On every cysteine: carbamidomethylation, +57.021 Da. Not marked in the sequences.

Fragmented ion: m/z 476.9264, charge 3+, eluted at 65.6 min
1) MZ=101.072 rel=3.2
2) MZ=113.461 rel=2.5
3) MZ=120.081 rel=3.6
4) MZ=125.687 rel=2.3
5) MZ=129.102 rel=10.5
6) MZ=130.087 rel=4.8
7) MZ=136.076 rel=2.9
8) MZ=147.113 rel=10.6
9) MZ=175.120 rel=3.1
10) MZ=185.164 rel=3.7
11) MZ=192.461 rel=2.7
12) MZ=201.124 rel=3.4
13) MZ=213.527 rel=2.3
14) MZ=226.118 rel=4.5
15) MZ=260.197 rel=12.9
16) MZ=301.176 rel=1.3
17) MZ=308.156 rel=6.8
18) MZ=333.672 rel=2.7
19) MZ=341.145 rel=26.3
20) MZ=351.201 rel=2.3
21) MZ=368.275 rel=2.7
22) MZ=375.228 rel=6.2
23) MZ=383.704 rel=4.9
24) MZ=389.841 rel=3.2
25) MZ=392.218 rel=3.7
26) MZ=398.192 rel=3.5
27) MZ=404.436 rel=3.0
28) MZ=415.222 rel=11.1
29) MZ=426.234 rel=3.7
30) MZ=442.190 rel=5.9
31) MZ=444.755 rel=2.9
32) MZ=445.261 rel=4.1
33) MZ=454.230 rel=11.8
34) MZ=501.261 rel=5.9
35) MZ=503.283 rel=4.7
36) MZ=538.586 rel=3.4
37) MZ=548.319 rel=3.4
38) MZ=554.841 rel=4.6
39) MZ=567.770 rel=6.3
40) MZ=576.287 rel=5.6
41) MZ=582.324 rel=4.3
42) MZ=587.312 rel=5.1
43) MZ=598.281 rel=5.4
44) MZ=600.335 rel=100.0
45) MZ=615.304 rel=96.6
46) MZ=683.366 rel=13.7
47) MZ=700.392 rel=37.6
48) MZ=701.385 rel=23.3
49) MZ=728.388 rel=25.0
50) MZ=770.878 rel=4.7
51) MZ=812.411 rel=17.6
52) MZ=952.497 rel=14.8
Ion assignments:
y1: 147.113
y2: 260.197
y3: 375.228
y4: 503.283
y5: 600.335
y6: 701.385
b4: 501.261
b5: 615.304
b5++: 308.156
b6: 728.388
b7++: 415.222
y1-H2O: 129.102
y1-NH3: 130.087
y5-H2O: 582.324
b5-NH3: 598.281
b7-NH3: 812.411
b10-H2O++: 576.287
a5: 587.312
a6: 700.392
PQ internal: 226.118
PQD internal: 341.145
NLTP internal: 426.234
PQDL internal: 454.230
Q immonium: 101.072
Proposed sequence: MRVNNLTPQDLK
Posterior probability: 99%
Modified residues: none; Theoretical neutral mass: 1427.7555 Da; Error: +1.3 ppm; Intensity explained: 79%; Bond coverage: 8 of 11; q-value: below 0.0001; Order not fixed by the main ion series: M1-N4

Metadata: organism=Salmonella enterica subsp. enterica serovar Typhimurium str. 14028S. Sample details: strain: 14028s (NCTC 12023); genotype: wild type; material: whole cell lysate; treatment: growth temperature 20 °C; medium: LB medium. Proteolytic enzyme: trypsin. MS/MS acquired on Q Exactive.